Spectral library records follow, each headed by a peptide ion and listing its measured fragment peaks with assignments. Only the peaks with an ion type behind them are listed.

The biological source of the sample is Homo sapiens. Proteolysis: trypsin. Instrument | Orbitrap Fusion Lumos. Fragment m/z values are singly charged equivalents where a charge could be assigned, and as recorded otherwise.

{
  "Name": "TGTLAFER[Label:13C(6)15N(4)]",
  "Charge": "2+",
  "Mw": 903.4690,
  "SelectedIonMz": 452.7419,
  "moz": [120.081,131.082,159.077,185.127,242.114,260.124,355.198,461.239,532.276,645.360,728.396,746.407,785.418,803.430],
  "int": [7,5,14,13,9,14,4,31,100,53,9,25,21,32],
  "label": ["imm. F","a2","b2","y1","b3-H2O","b3","b4-H2O","y3","y4","y5","y6-H2O","y6","y7-H2O","y7"]
}
Assignment confidence: almost certain, 99%

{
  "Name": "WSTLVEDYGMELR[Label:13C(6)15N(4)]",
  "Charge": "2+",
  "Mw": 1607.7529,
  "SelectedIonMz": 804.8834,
  "moz": [136.076,159.092,185.128,215.139,274.120,298.213,357.156,375.166,401.240,470.242,615.319,659.325,778.379,893.407,1022.450,1121.518,1234.604,1335.650,1422.684],
  "int": [5,32,14,5,6,8,18,6,5,9,13,5,24,26,100,71,26,31,10],
  "label": ["imm. Y","imm. W","y1","TL internal","b2","y2","b3-H2O","b3","STLV internal","b4-H2O","y5","y11-H2O²⁺","y6","y7","y8","y9","y10","y11","y12"]
}
Assignment confidence: almost certain, 99%